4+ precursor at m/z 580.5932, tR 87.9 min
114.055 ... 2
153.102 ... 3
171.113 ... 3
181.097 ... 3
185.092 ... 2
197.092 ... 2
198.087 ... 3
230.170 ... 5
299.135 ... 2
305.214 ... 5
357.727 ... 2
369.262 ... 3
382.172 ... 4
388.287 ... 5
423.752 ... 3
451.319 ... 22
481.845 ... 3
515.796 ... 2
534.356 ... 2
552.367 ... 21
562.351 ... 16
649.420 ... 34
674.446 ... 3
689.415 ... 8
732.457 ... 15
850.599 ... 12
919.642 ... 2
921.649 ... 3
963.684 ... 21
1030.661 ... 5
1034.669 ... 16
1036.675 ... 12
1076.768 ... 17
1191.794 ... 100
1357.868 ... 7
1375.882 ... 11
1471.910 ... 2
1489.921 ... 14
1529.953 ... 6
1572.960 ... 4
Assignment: [TMTpro]-K[TMTpro]LLLDPSNT[Phospho]PTK[TMTpro]
Probability: 98%
Theoretical neutral mass: 2318.3432 Da; Explained intensity: 74%; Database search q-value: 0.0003
Matched peaks:
451.319 → y1 +K[TMTpro]
552.367 → y2 +T
649.420 → y3 +P
369.262 → b1^2 +[TMTpro]-K[TMTpro]
850.599 → b2 +L
963.684 → b3 +L
1076.768 → b4 +L
1191.794 → b5 +D
1375.882 → b7 +PS
1489.921 → b8 +N
534.356 → y2-H2O
732.457 → y4-H3PO4
423.752 → y5-H3PO4^2
515.796 → y7-H3PO4^2
1357.868 → b7-H2O
1471.910 → b8-H2O
1572.960 → b9-H3PO4
185.092 → internal PS
299.135 → internal PSN
305.214 → intact tag

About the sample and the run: The sample material stems from Rattus norvegicus. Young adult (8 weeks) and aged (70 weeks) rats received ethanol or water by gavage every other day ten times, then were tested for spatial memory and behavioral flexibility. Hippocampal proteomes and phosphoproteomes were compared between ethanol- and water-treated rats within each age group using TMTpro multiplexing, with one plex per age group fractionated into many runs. Experimental condition: material: hippocampus; time: young adult (8 weeks old at start); extract: phosphopeptide enrichment; tmt mix: ethanol gavage and water gavage rats; fraction: 3. Proteins were cut into peptides with trypsin. Measured on Q Exactive HF.